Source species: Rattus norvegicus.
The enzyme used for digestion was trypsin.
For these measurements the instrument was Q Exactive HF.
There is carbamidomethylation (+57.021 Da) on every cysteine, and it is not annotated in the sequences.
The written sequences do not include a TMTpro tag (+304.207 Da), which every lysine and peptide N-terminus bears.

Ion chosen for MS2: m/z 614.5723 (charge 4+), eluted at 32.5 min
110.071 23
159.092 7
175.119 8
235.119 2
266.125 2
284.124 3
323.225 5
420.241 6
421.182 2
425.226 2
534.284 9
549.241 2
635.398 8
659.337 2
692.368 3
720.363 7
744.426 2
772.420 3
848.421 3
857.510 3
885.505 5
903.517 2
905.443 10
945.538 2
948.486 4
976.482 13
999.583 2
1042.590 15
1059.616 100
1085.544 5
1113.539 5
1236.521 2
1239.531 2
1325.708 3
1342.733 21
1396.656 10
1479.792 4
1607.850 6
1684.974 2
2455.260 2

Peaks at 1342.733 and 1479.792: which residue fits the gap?
Between the peaks lies a gap of 137.059, matching histidine (H), for which the residue mass is 137.059.

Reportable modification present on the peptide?
Yes, it carries deamidation on N1.

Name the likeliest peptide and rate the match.
* N(deam)NWQGAHPADPGNRPHLIR - almost certain, 98%

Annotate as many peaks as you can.
immonium H (110.071), immonium W (159.092), y1 (175.119), int HP (235.119), int GAH (266.125), int PAD (284.124), b1 (420.241), int HPAD (421.182), int PGNR (425.226), b2 (534.284), y5 (635.398), int PGNRPH (659.337), a3 (692.368), b3 (720.363), b4 (848.421), b5 (905.443), y8-NH3 (945.538), a6 (948.486), b6 (976.482), y9-NH3 (1042.590), y9 (1059.616), a7 (1085.544), b7 (1113.539), y12-NH3 (1325.708), y12 (1342.733), b10 (1396.656), y13 (1479.792), y15 (1607.850), parent (2455.260)

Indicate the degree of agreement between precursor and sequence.
A theoretical m/z of 614.5720 puts the error at +0.5 ppm.